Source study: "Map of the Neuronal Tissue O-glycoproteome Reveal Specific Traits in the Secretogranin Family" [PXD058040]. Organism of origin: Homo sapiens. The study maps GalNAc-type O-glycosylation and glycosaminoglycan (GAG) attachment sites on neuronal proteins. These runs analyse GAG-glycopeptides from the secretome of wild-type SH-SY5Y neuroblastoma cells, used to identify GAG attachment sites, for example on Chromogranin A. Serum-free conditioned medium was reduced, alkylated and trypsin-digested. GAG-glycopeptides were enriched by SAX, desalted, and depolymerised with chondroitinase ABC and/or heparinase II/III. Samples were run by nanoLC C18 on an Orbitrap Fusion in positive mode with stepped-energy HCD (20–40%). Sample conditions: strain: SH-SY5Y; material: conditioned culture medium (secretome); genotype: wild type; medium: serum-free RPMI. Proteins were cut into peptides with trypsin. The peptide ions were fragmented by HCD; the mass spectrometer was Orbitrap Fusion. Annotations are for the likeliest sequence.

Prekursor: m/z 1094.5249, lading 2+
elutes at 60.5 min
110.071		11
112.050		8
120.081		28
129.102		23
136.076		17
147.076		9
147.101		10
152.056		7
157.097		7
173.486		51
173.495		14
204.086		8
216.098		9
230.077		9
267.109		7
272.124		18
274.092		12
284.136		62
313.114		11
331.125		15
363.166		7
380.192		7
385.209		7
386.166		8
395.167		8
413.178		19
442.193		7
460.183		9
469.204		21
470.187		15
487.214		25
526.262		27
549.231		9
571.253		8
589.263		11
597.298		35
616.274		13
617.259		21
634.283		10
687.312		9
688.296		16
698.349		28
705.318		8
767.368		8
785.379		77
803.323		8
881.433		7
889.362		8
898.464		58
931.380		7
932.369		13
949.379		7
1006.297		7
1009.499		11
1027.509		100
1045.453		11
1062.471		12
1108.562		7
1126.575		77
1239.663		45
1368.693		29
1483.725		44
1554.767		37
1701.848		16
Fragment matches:
- y1, 147.076
- y2, 284.136
- y3, 413.178
- y4, 526.262
- y5, 597.298
- y6, 698.349
- y7, 785.379
- y8, 898.464
- y9, 1027.509
- y10, 1126.575
- y11, 1239.663
- y12, 1368.693
- y13, 1483.725
- y14, 1554.767
- y15, 1701.848
- b2, 157.097
- b3, 272.124
- b4, 386.166
- b5, 487.214
- b6, 634.283
- b7, 705.318
- b10, 1062.471
- y2-NH3, 267.109
- y3-H2O, 395.167
- y7-H2O, 767.368
- y8-NH3, 881.433
- y9-H2O, 1009.499
- y10-H2O, 1108.562
- b5-H2O, 469.204
- b5-NH3, 470.187
- b6-H2O, 616.274
- b6-NH3, 617.259
- b7-H2O, 687.312
- b7-NH3, 688.296
- b8-NH3, 803.323
- b9-H2O, 931.380
- b9-NH3, 932.369
- b10-NH3, 1045.453
- a2, 129.102
- int(NT), 216.098
- int(DN), 230.077
- int(DNT-H2O), 313.114
- int(DNT), 331.125
- int(NTF), 363.166
- int(LEH), 380.192
- immonium H, 110.071
- immonium F, 120.081
Match: GVDNTFADELVELSTALEHQ
Confidence: high, 99%
Modified residues: none | Elemental formula: C94H146N24O36 | Precursor mass error: +1.0 ppm | Bonds covered: 18 of 19 | Source protein: Complement component 1 Q subcomponent-binding protein, mitochondrial (C1QBP, Q07021) | Residues: 247-266 | Stretches of unproven order: G1-V2